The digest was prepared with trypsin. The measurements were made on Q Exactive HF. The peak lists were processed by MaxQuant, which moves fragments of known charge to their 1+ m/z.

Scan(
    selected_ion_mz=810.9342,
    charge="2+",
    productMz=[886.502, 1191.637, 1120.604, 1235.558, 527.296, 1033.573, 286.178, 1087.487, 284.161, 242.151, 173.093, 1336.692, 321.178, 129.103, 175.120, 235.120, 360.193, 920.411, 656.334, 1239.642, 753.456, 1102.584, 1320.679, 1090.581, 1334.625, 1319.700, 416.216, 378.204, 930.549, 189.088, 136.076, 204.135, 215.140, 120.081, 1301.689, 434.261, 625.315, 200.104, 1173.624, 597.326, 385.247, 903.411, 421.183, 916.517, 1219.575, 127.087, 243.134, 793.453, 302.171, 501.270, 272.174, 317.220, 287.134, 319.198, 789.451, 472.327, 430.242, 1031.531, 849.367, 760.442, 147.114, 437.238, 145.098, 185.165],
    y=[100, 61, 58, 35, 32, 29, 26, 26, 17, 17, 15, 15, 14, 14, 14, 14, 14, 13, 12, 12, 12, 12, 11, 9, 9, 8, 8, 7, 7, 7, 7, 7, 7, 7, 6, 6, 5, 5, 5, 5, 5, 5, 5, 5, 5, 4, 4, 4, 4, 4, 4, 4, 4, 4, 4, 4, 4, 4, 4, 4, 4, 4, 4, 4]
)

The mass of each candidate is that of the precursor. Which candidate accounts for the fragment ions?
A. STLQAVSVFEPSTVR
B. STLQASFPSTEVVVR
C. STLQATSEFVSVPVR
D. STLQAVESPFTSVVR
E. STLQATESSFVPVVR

Best fit: B
b and y ions matched: 7 for A, 11 for B, 7 for C, 7 for D and 7 for E.

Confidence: 99%
Annotation: 120.08 imm(F), 175.12 y_1, 189.09 b_2, 200.10 int. QA, 215.14 int. TL, 242.15 int. LQ, 284.16 b_3-H2O, 287.13 int. QAS, 302.17 b_3, 472.33 y_4, 501.27 b_5, 789.45 y_7, 886.50 y_8, 1033.57 y_9, 1102.58 y_10-H2O, 1120.60 y_10, 1173.62 y_11-H2O, 1191.64 y_11, 1301.69 y_12-H2O, 1319.70 y_12